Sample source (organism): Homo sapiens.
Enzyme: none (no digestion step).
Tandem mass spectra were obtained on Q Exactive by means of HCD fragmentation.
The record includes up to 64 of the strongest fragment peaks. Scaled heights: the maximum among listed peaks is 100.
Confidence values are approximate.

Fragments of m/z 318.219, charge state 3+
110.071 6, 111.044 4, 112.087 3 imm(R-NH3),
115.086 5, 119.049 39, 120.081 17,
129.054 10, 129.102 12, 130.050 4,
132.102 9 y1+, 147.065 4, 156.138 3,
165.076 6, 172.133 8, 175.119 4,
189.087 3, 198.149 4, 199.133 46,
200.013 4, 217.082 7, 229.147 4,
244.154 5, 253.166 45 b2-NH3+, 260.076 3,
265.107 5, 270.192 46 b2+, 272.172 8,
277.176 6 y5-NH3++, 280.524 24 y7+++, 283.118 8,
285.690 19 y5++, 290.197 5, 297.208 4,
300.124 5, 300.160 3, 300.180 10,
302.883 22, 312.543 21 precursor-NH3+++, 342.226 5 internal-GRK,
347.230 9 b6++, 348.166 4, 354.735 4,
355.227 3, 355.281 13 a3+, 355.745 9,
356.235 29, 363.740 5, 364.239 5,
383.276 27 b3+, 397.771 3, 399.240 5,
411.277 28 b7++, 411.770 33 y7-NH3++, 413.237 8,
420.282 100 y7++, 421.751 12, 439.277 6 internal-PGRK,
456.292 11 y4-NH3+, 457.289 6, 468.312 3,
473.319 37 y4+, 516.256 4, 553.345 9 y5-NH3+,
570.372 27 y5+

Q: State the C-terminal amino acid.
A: Leucine or isoleucine [L/I].

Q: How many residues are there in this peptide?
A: Residues: 8.

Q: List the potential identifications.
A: {"LRLPGRKL": 0.99}